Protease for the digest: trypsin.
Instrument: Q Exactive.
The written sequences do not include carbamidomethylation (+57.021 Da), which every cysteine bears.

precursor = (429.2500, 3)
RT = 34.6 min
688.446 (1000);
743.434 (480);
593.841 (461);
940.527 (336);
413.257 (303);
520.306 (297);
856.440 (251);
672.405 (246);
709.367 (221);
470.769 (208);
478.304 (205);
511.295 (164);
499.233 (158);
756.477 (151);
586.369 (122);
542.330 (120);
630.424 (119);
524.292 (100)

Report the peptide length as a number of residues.
It contains 11 residues.

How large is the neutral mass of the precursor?
It comes to 1284.728 Da, via (m/z − 1.00728) × 3.

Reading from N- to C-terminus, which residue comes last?
K, lysine.

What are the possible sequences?
1. VFVDHPIFLAK (confidence 0.99)

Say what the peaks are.
ion	m/z
y(6)+	688.446
y(10)++	593.841
y(8)+	940.527
y(7)++	413.257
y(9)++	520.306
y(8)++	470.769
y(4)+	478.304
y(9)-H2O++	511.295
int. FVDH	499.233

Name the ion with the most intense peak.
The ion at m/z 688.446 is y(6)+, corresponding to the last 6 residues (PIFLAK), charge 1+.

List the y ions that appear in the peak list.
y4, y6, y7, y8, y9 and y10.

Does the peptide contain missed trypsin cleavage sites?
There are none.